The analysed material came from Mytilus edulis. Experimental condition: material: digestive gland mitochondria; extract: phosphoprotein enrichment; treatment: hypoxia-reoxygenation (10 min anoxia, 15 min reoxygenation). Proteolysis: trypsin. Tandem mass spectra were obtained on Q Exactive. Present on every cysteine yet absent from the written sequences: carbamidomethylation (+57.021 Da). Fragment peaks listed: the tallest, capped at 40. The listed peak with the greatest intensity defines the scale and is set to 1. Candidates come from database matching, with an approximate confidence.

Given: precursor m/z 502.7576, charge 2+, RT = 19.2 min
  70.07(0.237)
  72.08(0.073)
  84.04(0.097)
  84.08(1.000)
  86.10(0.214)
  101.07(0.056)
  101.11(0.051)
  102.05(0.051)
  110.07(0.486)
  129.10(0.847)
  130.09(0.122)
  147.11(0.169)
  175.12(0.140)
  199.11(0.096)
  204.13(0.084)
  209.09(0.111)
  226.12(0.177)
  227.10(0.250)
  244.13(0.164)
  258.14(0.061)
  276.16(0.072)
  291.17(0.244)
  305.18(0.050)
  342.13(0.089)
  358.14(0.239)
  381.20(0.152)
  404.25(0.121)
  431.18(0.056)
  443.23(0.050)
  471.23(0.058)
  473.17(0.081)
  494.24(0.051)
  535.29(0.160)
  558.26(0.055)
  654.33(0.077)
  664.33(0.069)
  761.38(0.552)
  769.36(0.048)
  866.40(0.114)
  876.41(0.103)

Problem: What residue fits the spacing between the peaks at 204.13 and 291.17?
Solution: Subtraction gives 87.04, which matches the residue mass of serine (S) (87.03).

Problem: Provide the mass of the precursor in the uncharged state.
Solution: Neutral mass = 2 × (m/z − 1.00728) = 1003.501 Da.

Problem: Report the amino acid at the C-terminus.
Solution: The residue is lysine (K).

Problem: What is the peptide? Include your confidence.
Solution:
1. KDPEMISGK (firm, 99%)

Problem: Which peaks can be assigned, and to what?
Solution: P immonium (70.07); E-H2O immonium (84.04); K-NH3 immonium (84.08); L/I immonium (86.10); a1 (101.11); E immonium (102.05); y1-H2O (129.10); y1-NH3 (130.09); y1 (147.11); y2 (204.13); b2-H2O (226.12); b2-NH3 (227.10); b2 (244.13); ISG internal (258.14); y3 (291.17); DPE internal (342.13); PEM internal (358.14); y7++ (381.20); y4 (404.25); PEMI internal (471.23); DPEM internal (473.17); p-NH3++ (494.24); y5 (535.29); y6 (664.33); y7 (761.38); y8 (876.41)

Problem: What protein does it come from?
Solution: Mitochondrial pyruvate carrier-like protein,Mitochondrial pyruvate carrier 1,Probable mitochondrial pyruvate carrier 1 (MEDL_38706, A0A8S3T180), residues 44 to 52.

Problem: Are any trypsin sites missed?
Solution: Yes, 1; the enzyme did not cut after K1.